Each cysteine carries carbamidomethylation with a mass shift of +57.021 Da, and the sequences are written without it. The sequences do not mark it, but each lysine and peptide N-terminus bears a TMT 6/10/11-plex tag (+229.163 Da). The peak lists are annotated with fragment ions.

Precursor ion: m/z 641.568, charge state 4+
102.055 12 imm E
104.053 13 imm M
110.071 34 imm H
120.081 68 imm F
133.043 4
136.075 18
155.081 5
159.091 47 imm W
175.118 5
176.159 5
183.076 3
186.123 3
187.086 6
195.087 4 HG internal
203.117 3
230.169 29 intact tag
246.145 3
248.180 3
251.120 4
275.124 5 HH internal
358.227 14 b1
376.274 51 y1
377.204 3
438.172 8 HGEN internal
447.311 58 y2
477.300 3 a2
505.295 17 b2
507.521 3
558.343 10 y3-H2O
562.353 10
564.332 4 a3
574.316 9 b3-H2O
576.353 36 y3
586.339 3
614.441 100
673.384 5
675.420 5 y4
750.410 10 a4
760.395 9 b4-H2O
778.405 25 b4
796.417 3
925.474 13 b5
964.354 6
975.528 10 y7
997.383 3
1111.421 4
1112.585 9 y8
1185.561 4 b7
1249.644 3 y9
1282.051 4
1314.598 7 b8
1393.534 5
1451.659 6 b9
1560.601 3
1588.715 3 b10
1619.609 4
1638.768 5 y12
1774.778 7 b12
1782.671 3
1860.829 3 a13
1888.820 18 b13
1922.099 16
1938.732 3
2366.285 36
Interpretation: QFSWFMEEHHGENVEAK
Reliability: 99%
Lower-ranked matches: none close
Modified residues: only the fixed ones | Share of listed intensity explained: 67% | Source protein: Aminotransferase class V domain-containing protein (NEMVEDRAFT_v1g121164, A7SK32) | Precursor neutral mass: 2562.243 Da | Residues the ladder does not order: S3-W4, M6-E7, G11-E12

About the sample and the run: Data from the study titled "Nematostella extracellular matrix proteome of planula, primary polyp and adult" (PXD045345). Source species: Nematostella vectensis. Sample conditions: material: decellularized mesoglea (extracellular matrix). Proteolysis: trypsin. The mass spectrometer was Q Exactive.